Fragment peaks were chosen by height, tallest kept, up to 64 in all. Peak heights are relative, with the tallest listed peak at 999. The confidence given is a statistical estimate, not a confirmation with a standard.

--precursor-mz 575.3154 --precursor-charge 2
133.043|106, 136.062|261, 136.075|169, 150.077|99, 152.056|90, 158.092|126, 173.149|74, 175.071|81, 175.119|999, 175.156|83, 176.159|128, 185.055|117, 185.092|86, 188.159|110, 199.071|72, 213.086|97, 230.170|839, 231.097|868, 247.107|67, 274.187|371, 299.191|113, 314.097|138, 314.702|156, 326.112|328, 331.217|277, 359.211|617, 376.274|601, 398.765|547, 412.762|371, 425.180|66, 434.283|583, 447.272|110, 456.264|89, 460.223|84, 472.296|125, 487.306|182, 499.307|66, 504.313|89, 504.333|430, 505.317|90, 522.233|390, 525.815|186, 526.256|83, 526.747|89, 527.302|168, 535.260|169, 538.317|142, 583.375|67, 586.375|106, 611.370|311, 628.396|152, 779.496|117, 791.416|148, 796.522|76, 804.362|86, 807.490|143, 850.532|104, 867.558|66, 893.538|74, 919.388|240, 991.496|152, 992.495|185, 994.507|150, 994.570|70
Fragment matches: 175.119: y1 +R | 326.112: y2 +C(triox) | 425.180: y3 +V | 522.233: y4 +P | 791.416: y6 +IR | 359.211: b1 +(tmt)-E | 472.296: b2 +I | 628.396: b3 +R | 412.762: b5 2+ +PV | 158.092: y1-NH3 | 611.370: b3-NH3 | 807.490: b5-NH3 | 331.217: a1 | 230.170: whole tag
Best match: (tmt)-EIRPVC(triox)R (prob. 0.90)
Mods: a TMT 6/10/11-plex tag on the N-terminus and trioxidation on C6
Molecular formula: C44[13C]4H85N14[15N]O15S
Monoisotopic mass: 1148.6175 Da
Mass error: -1.1 ppm
Intensity explained: 37%
Backbone bonds with an ion: 6 of 6
Species: Homo sapiens
Measured neutral mass: 1148.616 Da

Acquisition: The sample was taken from Homo sapiens. Sample conditions: material: cells; medium: IMDM with GlutaMAX and 10% fetal bovine serum; extract: pSer/pThr phosphopeptides (Ti4+-IMAC). The sample was digested using trypsin. MS instrument: Q Exactive Plus | fragmentation: HCD.